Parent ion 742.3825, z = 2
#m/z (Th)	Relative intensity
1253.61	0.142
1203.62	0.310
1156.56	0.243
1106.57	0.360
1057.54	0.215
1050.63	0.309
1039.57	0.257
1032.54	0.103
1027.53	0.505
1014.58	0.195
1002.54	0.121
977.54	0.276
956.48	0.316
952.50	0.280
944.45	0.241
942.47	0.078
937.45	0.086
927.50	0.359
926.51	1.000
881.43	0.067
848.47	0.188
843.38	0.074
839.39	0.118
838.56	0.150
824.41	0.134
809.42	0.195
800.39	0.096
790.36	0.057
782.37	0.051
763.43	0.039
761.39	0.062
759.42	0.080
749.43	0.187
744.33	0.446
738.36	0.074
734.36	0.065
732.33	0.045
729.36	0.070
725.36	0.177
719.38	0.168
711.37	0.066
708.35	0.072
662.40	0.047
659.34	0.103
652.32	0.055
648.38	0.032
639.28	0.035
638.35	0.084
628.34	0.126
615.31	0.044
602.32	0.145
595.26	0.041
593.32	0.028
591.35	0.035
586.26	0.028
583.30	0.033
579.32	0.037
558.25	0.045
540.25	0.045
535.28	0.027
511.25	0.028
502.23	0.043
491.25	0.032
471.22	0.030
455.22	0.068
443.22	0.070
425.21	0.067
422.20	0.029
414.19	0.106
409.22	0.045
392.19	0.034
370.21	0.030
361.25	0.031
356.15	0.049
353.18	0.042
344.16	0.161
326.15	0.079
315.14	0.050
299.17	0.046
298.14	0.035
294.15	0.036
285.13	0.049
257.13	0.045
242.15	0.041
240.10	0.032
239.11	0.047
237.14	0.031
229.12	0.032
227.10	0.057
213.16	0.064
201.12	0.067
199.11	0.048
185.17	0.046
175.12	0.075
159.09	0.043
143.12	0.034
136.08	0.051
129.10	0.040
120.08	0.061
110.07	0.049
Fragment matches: 344.16 is y3 | 443.22 is y4 | 558.25 is y5 | 744.33 is y6 | 944.45 is y8 | 1057.54 is y9 | 299.17 is b3 | 926.51 is b8 | 326.15 is y3-18 | 425.21 is y4-18 | 540.25 is y5-18 | 839.39 is y7-18 | 409.22 is b4-18 | 143.12 is a2 | 370.21 is int LQQ | 502.23 is int SIWD | 110.07 is immonium H | 159.09 is immonium W
Sequence: GLQQLSIWDVHTS (very high)
Backbone bonds with an ion: 7 of 12
Measured neutral mass: 1482.750 Da
Order not fixed by the main ion series: G1-Q3, S6-I7, H11-S13

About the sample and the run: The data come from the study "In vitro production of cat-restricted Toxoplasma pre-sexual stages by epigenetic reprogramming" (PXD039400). Species in the dataset: Homo sapiens and Toxoplasma gondii RH. Conditions of this sample: strain: RH AP2XII-1 mAID / AP2XI-2 mAID; material: infected human foreskin fibroblast cells; genotype: AP2XII-1 and AP2XI-2 conditional double knockdown (auxin-inducible degron); treatment: indole-3-acetic acid (AP2 depletion); time: 48 h; medium: DMEM with 10% fetal bovine serum. The sample was digested using trypsin. Note that the instrument was Q Exactive HF.